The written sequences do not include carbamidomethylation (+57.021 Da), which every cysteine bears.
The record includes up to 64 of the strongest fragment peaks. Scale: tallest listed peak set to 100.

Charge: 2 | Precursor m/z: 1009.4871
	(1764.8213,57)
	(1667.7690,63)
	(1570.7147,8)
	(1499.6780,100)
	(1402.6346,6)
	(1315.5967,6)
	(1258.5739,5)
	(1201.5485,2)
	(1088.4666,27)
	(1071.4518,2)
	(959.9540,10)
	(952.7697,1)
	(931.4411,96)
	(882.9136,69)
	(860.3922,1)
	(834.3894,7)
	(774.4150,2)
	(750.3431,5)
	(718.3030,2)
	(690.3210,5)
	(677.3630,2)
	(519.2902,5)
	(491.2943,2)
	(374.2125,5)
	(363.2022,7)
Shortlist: {"VGPPPAPSGGLPGT[+27.9949]DNSDQAR": "65%", "VGPPPAPSGGLPGTDNS[+27.9949]DQAR": "20%"}
These differ only in where the modification sits.
Observed mass: 2016.960 Da
Peak labels (top candidate): 363.2022: int PPPA | 374.2125: y3 | 519.2902: b6 | 690.3210: y6 | 750.3431: y15++ | 834.3894: y17++ | 882.9136: y18++ | 931.4411: y19++ | 959.9540: y20++ | 1088.4666: y10 | 1201.5485: y11 | 1258.5739: y12 | 1315.5967: y13 | 1402.6346: y14 | 1499.6780: y15 | 1570.7147: y16 | 1667.7690: y17 | 1764.8213: y18

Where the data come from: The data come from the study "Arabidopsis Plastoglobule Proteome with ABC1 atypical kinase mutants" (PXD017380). The sample comes from Arabidopsis thaliana. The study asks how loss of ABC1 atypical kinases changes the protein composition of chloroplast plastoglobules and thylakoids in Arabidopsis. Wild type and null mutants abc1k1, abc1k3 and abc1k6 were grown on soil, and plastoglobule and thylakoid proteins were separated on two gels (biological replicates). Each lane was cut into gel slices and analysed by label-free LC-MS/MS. The digest was prepared with trypsin. Instrument of acquisition: Q Exactive.